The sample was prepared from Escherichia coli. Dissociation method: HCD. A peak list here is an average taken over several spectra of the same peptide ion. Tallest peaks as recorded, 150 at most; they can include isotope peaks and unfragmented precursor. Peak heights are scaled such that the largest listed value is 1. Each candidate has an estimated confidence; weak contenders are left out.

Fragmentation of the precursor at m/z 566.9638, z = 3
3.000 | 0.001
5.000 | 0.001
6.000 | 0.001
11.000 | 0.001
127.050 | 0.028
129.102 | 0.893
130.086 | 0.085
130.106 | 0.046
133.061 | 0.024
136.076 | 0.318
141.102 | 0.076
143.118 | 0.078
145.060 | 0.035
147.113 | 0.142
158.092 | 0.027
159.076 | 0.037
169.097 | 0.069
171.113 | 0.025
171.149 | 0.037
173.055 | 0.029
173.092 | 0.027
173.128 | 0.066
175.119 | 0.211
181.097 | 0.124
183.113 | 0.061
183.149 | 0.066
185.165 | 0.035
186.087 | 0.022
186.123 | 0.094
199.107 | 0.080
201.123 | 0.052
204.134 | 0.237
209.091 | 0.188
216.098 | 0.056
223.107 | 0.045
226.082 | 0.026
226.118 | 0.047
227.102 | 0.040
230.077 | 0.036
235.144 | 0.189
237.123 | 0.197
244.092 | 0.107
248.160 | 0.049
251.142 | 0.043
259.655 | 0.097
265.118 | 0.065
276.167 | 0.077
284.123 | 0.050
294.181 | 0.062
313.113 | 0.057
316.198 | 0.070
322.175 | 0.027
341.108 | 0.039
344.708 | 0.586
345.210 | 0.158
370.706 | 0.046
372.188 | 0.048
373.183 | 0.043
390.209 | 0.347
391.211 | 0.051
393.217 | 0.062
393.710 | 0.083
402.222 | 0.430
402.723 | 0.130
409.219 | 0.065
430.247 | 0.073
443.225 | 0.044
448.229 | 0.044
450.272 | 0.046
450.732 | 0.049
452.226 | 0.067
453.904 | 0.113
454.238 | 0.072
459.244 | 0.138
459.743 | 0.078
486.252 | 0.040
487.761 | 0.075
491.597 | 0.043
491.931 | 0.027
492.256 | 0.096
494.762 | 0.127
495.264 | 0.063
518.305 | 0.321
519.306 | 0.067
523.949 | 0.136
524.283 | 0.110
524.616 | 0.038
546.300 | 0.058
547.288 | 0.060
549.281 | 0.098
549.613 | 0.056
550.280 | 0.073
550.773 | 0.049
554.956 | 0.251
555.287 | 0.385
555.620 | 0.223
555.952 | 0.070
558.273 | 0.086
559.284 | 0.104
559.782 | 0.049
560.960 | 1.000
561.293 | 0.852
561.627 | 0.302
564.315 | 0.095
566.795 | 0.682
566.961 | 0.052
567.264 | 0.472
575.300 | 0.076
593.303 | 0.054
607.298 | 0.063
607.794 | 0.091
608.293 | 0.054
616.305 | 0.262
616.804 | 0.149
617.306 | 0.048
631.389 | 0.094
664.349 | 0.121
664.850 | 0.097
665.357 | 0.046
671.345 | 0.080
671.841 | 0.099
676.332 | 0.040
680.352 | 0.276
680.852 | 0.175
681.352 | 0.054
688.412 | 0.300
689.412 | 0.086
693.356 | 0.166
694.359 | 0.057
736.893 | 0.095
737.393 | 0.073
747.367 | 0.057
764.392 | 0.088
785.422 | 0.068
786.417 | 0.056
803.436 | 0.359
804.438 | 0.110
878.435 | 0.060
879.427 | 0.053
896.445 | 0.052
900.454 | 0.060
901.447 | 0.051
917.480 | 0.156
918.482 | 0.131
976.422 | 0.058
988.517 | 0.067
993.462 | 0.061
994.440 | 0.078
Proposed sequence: EPIKNEANN[Deamidated]GLKNTR [almost certain, 99%]
Modified residues: deamidation on N9
Calculated monoisotopic mass: 1697.8697 Da
Backbone bonds with an ion: 14 of 14
Taxon: Escherichia coli
Residues the ladder does not order: none
Fragment ions: internal GL-CO (143.118); internal N[Deamidated]G-CO (145.060); y1-NH3+ (158.092); internal GL (171.113); internal N[Deamidated]G (173.055); y1+ (175.119); internal AN (186.087); a2+ (199.107); b2-H2O+ (209.091); internal NT (216.098); internal NE-H2O (226.082); b2+ (227.102); internal NN[Deamidated] (230.077); internal NE (244.092); y4-NH3++ (251.142); y4++ (259.655); y2+ (276.167); y5++ (316.198); b3-H2O+ (322.175); y6++ (344.708); y6++ isotope (345.210); internal KNE (372.188); y3-NH3+ (373.183); y3+ (390.209); y3+ isotope (391.211); y7-H2O++ (393.217); y7-NH3++ (393.710); y7++ (402.222); y7++ isotope (402.723); internal KNEA (443.225); b4-H2O+ (450.272); y8-NH3++ (450.732); y12+++ (453.904); y12+++ isotope (454.238); y8++ (459.244); y8++ isotope (459.743); y9-NH3++ (486.252); y13+++ (491.597); y13+++ isotope (491.931); y9++ (494.762); y9++ isotope (495.264); y4+ (518.305); y4+ isotope (519.306); y14+++ (523.949); y14+++ isotope (524.283); y14+++ 2nd isotope (524.616); y10-NH3++ (550.773); y10++ (559.284); y10++ isotope (559.782); p-H2O+++ (560.960); p-H2O+++ isotope (561.293); p-H2O+++ 2nd isotope (561.627); b5-H2O+ (564.315); p+++ (566.961); y11-H2O++ (607.298); y11-NH3++ (607.794); y11-NH3++ isotope (608.293); y11++ (616.305); y11++ isotope (616.804); y11++ 2nd isotope (617.306); y5+ (631.389); y12-H2O++ (671.345); y12-NH3++ (671.841); y12++ (680.352); y12++ isotope (680.852); y12++ 2nd isotope (681.352); y6+ (688.412); y6+ isotope (689.412); b6-H2O+ (693.356); b6-H2O+ isotope (694.359); y13++ (736.893); y13++ isotope (737.393); b7-H2O+ (764.392); y14++ (785.422); y7+ (803.436); y7+ isotope (804.438); b8-H2O+ (878.435); b8-NH3+ (879.427); b8+ (896.445); y8-NH3+ (900.454); y8-NH3+ isotope (901.447); y8+ (917.480); y8+ isotope (918.482); y9+ (988.517); b9-H2O+ (993.462); b9-NH3+ (994.440)